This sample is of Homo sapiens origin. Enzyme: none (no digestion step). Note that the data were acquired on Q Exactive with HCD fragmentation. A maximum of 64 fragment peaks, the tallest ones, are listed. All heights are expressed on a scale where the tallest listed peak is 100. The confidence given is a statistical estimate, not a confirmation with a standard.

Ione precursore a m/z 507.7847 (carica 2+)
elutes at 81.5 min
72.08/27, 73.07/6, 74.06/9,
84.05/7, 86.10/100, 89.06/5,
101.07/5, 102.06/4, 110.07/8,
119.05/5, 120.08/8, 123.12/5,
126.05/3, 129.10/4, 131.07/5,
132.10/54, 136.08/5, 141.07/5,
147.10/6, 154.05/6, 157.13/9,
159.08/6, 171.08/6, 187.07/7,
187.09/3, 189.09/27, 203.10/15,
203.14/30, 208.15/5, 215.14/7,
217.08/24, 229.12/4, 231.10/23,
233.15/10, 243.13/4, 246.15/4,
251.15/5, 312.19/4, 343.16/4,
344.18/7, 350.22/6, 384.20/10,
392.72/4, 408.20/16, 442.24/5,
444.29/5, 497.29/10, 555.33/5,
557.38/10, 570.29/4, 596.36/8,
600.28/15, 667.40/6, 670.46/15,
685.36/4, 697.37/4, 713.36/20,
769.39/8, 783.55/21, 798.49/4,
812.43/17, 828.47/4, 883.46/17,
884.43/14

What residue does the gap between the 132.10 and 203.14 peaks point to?
The gap amounts to 71.04; the matching residue is alanine (A) at residue mass 71.04.

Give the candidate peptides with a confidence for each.
SEFVHIVAI
How sure: 0.99

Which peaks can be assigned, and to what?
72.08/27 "imm(V)", 73.07/6 "?", 74.06/9 "?",
84.05/7 "imm(E-H2O)", 86.10/100 "imm(L/I)", 89.06/5 "?",
101.07/5 "?", 102.06/4 "imm(E)", 110.07/8 "imm(H)",
119.05/5 "?", 120.08/8 "imm(F)", 123.12/5 "?",
126.05/3 "?", 129.10/4 "?", 131.07/5 "?",
132.10/54 "y1", 136.08/5 "?", 141.07/5 "?",
147.10/6 "?", 154.05/6 "?", 157.13/9 "?",
159.08/6 "?", 171.08/6 "?", 187.07/7 "?",
187.09/3 "?", 189.09/27 "a2", 203.10/15 "?",
203.14/30 "y2", 208.15/5 "?", 215.14/7 "?",
217.08/24 "b2", 229.12/4 "?", 231.10/23 "?",
233.15/10 "?", 243.13/4 "?", 246.15/4 "?",
251.15/5 "int HI", 312.19/4 "?", 343.16/4 "?",
344.18/7 "?", 350.22/6 "int VHI", 384.20/10 "int FVH",
392.72/4 "?", 408.20/16 "?", 442.24/5 "b8++",
444.29/5 "?", 497.29/10 "int FVHI", 555.33/5 "?",
557.38/10 "?", 570.29/4 "?", 596.36/8 "?",
600.28/15 "b5", 667.40/6 "?", 670.46/15 "?",
685.36/4 "a6", 697.37/4 "?", 713.36/20 "b6",
769.39/8 "?", 783.55/21 "?", 798.49/4 "y7",
812.43/17 "b7", 828.47/4 "?", 883.46/17 "?",
884.43/14 "?"

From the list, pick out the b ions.
b2, b5, b6, b7 and b8.

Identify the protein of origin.
Probable phospholipid-transporting ATPase IIA (ATP9A, O75110), residues 948 to 956.